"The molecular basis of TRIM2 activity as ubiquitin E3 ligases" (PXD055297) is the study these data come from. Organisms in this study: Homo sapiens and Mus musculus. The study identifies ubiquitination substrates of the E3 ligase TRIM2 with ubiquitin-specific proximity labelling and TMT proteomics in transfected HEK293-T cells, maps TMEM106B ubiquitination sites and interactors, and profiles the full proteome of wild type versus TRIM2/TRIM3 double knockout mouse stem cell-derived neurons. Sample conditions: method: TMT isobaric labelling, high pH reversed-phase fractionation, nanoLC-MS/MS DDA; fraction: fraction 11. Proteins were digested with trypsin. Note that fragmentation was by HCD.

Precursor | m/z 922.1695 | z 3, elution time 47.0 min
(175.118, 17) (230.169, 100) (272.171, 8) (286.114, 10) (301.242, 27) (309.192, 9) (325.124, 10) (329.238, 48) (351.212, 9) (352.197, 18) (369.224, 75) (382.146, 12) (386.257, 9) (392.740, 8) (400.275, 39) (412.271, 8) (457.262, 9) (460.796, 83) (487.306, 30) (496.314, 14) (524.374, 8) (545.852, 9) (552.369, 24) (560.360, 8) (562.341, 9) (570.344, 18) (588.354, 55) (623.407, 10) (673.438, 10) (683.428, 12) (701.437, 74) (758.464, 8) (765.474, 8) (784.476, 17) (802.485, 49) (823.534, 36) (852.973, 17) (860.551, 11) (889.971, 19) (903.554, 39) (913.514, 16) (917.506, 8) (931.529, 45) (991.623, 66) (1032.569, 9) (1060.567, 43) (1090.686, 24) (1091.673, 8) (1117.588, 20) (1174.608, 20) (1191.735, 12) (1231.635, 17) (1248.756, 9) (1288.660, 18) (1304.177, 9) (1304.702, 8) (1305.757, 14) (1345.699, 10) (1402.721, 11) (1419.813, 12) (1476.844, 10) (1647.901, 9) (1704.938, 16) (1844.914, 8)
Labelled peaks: 175.118: y1, 272.171: y2, 369.224: y3, 823.534: y5, 412.271: y5^2+, 460.796: y6^2+, 991.623: y7, 496.314: y7^2+, 1090.686: y8, 545.852: y8^2+, 1191.735: y9, 1248.756: y10, 1419.813: y13, 1476.844: y14, 1647.901: y17, 1704.938: y18, 852.973: y18^2+, 329.238: b1, 400.275: b2, 487.306: b3, 588.354: b4, 701.437: b5, 802.485: b6, 931.529: b7, 1060.567: b8, 1117.588: b9, 1174.608: b10, 1231.635: b11, 1288.660: b12, 1844.914: b20, 351.212: y3-H2O, 352.197: y3-NH3, 903.554: y6-NH3, 570.344: b4-H2O, 683.428: b5-H2O, 784.476: b6-H2O, 913.514: b7-H2O, 301.242: a1, 560.360: a4, 673.438: a5, 1032.569: a8, 552.369: internal-PPK[+229.1629], 623.407: internal-APPK[+229.1629], 230.169: tag ion
Matches: {"[+229.1629]-VASTLTEEGGGGGGGGGTVAPPK[+229.1629]PPR": "secure, 99%"}
Molecular formula: C113[13C]8H200N32[15N]2O39; Theoretical neutral mass: 2763.4921 Da; Share of listed intensity explained: 86%; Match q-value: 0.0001; Measured neutral mass: 2763.487 Da; Order not fixed by the main ion series: P22-K23